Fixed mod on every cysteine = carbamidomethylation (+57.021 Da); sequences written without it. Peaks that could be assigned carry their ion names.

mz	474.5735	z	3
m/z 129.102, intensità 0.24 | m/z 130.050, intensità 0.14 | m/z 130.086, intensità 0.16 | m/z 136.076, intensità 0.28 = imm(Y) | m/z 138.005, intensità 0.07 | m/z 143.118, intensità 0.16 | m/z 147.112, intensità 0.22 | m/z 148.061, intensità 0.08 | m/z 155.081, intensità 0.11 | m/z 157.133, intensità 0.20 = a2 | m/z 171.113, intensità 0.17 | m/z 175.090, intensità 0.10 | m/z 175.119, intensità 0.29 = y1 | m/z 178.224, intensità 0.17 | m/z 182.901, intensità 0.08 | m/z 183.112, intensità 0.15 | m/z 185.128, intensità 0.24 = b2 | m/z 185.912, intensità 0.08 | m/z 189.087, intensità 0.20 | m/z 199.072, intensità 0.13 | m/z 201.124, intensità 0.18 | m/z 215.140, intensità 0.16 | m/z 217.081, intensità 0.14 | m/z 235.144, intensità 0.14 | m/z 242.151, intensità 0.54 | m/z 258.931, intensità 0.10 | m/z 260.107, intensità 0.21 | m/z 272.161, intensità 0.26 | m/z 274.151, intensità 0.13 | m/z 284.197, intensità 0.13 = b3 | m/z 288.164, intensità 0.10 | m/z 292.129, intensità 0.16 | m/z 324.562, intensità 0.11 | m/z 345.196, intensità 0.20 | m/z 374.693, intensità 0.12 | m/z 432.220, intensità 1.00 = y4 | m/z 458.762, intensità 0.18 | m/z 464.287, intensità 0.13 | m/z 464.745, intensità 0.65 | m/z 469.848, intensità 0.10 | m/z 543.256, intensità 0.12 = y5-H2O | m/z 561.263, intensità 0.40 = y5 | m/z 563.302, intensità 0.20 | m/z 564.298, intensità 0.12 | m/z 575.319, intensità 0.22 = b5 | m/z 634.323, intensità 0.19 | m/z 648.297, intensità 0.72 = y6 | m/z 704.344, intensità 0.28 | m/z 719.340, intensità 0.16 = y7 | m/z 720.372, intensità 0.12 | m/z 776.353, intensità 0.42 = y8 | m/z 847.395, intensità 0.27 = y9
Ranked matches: {"LAVYQAGASEGAER": "secure"}
Formula: C60H96N18O22
Calculated monoisotopic mass: 1420.6947 Da
Mass error: +2.8 ppm
Intensity explained: 40%
Bond coverage: 9 of 13
Order not fixed by the main ion series: L1-A2, Y4-Q5, G11-E13

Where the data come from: The digest was prepared with trypsin. Instrument: Orbitrap Fusion Lumos; fragmentation: HCD.